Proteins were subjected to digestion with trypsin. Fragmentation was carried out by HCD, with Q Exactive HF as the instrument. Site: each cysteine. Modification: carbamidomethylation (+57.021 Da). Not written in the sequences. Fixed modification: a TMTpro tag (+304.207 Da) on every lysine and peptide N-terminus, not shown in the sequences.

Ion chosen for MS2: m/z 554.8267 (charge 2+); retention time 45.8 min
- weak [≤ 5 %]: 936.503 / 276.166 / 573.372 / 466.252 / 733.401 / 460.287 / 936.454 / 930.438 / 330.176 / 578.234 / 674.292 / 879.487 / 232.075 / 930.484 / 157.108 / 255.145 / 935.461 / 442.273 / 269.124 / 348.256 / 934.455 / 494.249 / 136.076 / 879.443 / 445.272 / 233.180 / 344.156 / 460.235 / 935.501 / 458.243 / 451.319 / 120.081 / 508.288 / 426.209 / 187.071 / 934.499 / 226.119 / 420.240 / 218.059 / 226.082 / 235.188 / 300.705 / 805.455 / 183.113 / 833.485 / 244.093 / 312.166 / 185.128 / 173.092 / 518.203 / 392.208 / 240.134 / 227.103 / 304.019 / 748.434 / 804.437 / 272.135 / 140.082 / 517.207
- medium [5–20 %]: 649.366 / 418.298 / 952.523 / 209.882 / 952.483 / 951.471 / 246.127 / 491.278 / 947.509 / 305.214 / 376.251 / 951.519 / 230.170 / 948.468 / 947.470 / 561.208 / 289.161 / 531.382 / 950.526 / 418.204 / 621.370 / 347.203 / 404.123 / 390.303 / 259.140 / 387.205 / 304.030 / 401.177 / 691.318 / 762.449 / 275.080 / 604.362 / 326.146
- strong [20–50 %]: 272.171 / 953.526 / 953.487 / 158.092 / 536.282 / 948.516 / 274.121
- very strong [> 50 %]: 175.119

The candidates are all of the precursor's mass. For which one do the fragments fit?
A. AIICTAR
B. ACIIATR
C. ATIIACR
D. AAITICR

Best fit: B

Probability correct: 0.99
Labelled peaks:
157.11  y1-18
158.09  y1-17
175.12  y1
259.14  y2-17
276.17  y2
305.21  cleaved tag
330.18  y3-17
347.20  y3
348.26  a1
376.25  b1
387.21  internal CII
442.27  y4-18
458.24  internal CIIA
460.29  y4
508.29  a2
536.28  b2
573.37  y5
621.37  a3
649.37  b3
733.40  y6
762.45  b4
833.49  b5
Probably mixed in: LLCGGER [z=2] - y4 418.20, b2 531.38, y5 578.23, y6 691.32, b4 748.43, b5 805.46, b6 934.50